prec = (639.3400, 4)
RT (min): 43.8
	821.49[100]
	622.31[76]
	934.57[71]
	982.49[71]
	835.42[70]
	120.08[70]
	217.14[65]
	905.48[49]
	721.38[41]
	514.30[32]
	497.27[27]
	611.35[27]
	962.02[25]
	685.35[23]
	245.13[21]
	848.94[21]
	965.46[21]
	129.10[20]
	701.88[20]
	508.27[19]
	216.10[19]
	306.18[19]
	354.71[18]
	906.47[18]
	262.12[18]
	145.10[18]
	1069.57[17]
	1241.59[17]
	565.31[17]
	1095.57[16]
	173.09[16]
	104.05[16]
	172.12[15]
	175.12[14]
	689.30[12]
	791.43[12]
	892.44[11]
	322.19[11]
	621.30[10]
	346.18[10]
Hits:
1. MLTASQILDLVKGGEGYNVDFKR, high
Calculated mass: 2553.3261 Da
Precursor error: +1.9 ppm
Share of listed intensity explained: 33%
Backbone bonds with an ion: 11 of 22
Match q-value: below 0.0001
Protein: Putative transcriptional regulator (Amuc_0329, B2UMW3)
Residues: 1-23
Neutral mass: 2553.331 Da
Ions assigned:
104.05 immonium M
120.08 immonium F
175.12 y1
217.14 a2
245.13 b2
346.18 b3
565.31 y4
621.30 y11++
685.35 y12++
791.43 y14++
848.94 y15++
905.48 y16++
962.02 y17++
1069.57 y19++
1241.59 y11

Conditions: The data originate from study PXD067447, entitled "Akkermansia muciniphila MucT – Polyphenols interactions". Sample organism: Akkermansia muciniphila ATCC BAA-835. The sample: strain: MucT (ATCC BAA-835); material: cells; medium: basal medium; treatment: vehicle control; time: 12 h. Protease: trypsin. The measurements used Orbitrap Exploris 480 as the mass spectrometer and HCD for fragmentation.